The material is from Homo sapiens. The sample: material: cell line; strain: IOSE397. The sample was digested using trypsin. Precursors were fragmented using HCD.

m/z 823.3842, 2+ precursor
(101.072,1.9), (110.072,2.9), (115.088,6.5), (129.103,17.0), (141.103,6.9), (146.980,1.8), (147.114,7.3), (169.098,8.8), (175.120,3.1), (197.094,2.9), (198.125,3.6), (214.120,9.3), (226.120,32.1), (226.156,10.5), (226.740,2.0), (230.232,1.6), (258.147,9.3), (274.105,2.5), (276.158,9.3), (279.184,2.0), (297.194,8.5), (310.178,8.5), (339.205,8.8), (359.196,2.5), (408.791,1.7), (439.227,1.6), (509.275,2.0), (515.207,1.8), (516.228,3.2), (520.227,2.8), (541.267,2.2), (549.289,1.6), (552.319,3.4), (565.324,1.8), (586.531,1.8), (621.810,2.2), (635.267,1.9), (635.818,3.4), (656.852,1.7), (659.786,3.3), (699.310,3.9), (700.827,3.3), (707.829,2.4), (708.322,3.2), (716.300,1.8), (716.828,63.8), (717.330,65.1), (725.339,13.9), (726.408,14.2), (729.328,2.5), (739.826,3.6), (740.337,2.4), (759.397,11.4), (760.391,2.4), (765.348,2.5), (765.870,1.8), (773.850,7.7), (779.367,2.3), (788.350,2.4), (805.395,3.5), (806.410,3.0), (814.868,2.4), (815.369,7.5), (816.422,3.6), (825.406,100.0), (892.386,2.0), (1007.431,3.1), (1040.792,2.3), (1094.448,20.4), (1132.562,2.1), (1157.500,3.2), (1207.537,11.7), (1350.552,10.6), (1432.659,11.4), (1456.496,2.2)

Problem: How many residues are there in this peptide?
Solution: 14 amino acid residues.

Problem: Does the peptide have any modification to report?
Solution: No reportable modification.

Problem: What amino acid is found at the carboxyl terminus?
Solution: K, lysine.

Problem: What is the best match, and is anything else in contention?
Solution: VNPQISDEKDEDEK
Est. probability: 99%

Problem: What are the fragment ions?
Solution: 147.114 = y1, 276.158 = y2, 520.227 = y4, 892.386 = y7, 1007.431 = y8, 1094.448 = y9, 1207.537 = y10, 1432.659 = y12, 716.828 = y12++, 773.850 = y13++, 214.120 = b2, 439.227 = b4, 552.319 = b5, 129.103 = y1-H2O, 258.147 = y2-H2O, 659.786 = y11-NH3++, 707.829 = y12-H2O++, 708.322 = y12-NH3++, 765.348 = y13-NH3++, 197.094 = b2-NH3, 814.868 = precursor-NH3++, 339.205 = int(PQI), 541.267 = int(PQISD), 101.072 = Imm-Q, 717.330 = y12++ M+1